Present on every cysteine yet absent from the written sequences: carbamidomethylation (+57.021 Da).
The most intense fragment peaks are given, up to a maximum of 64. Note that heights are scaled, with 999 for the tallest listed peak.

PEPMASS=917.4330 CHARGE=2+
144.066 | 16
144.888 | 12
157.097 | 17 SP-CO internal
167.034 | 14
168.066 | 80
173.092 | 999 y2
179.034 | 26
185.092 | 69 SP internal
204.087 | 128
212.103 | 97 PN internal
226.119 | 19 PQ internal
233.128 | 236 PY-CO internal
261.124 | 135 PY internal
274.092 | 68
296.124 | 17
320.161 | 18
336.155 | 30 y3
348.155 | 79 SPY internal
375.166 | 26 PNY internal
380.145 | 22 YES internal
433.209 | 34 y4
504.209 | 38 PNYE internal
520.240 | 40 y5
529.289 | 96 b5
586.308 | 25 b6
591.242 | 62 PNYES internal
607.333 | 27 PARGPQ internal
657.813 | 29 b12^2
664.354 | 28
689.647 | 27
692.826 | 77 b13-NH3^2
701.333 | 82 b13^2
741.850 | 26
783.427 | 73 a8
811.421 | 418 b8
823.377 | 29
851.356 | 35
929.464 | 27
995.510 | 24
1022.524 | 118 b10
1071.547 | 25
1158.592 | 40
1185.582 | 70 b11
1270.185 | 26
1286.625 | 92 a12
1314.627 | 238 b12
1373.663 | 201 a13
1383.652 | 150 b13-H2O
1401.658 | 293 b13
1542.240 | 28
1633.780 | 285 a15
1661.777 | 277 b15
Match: FGPARGPQPNYESPYPG
Confidence in the match: 99%
PTMs: none
Elemental formula: C84H116N22O25
Backbone bonds with an ion: 9 of 16
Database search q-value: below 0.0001
Stretches of unproven order: F1-R5, P7-Q8, P9-N10, P16-G17

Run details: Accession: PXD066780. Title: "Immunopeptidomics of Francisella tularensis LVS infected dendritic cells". There was no protease digestion in this experiment. Instrument for these spectra: Q Exactive.